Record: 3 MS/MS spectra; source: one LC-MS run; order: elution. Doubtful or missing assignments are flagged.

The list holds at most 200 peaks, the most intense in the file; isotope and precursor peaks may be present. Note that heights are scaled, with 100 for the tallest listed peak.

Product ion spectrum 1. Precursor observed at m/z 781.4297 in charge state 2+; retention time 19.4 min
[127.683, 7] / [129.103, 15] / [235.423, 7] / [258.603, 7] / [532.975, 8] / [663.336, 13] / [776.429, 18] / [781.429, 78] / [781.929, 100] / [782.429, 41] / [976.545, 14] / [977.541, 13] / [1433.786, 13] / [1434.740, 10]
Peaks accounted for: p²⁺+i (781.929) | p²⁺ (781.429) | p²⁺+2i (782.429) | y8 (776.429) | y10 (976.545) | y7 (663.336) | y10+i (977.541) | y14 (1433.786)
Best hit: KTQDLSILAGSSSVR, probability 0.90
Formula: C65H116N20O24
Calculated mass: 1560.8471 Da
Intensity explained: 84%
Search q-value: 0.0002
Neutral mass: 1560.845 Da

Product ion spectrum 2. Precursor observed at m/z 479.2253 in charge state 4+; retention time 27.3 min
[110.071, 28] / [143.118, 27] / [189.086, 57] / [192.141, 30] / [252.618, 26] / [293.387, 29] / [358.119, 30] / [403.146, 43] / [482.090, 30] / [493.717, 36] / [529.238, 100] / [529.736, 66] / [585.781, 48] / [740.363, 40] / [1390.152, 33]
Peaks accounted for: y9²⁺ (529.238) | y9²⁺+i (529.736) | a2 (189.086) | y10²⁺ (585.781) | b4 (403.146) | y6 (740.363) | y8²⁺ (493.717) | H immonium (110.071)
Best hit: SEDAVEIIAMDHSFHGR, probability 0.90
Formula: C81H124N24O28S
Calculated mass: 1912.8738 Da
Intensity explained: 67%
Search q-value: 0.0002
Neutral mass: 1912.872 Da

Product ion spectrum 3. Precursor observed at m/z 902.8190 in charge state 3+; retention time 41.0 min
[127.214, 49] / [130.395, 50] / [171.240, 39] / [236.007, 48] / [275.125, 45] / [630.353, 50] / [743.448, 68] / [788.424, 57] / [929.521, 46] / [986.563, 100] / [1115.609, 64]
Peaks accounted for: y9 (986.563) | y6 (743.448) | y10 (1115.609) | y5 (630.353)
Best hit: AIEEPVRQIAENAGLEGSVIVNELR, probability 0.60; anything else, probability 0.40
Neutral mass: 2705.435 Da

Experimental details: The sample was taken from Eubacterium maltosivorans. Protease for the digest: trypsin. The mass spectrometer used was Orbitrap Exploris 480, with HCD as the fragmentation method.